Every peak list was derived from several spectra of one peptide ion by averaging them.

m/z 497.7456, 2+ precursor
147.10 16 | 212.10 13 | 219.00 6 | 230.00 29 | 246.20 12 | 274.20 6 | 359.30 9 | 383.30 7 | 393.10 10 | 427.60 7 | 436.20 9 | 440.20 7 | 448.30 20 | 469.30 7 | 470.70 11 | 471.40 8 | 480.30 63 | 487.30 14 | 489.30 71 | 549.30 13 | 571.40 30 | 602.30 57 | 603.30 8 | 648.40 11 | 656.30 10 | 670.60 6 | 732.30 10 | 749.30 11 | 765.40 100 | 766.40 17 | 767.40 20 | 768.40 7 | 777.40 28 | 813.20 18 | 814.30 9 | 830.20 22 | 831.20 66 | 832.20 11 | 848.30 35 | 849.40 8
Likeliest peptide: DNYDQLVK (prob. 99%)
Molecular formula: C43H67N11O16 | Monoisotopic mass: 993.4767 Da | Intensity explained: 45% | Cleavages seen: 7 of 7 | Protein: Casein kinase II subunit alpha (cka1, P40231) | Protein positions: 241-248 | Protein's organism: Schizosaccharomyces pombe | Residues the ladder does not order: none
Explained peaks:
765.40: y6
602.30: y5
848.30: b7
230.00: b2
766.40: y6 iso1
147.10: y1
487.30: y4
212.10: b2-H2O
246.20: y2
749.30: b6
393.10: b3
732.30: b6-NH3
359.30: y3
849.40: b7 iso1
603.30: y5 iso1
383.30: y6(2+)
440.20: y7(2+)
469.30: y4-H2O

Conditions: Derived from Schizosaccharomyces pombe. Note that fragmentation was by CID. Fragment masses are of low resolution, good to about 0.5 m/z.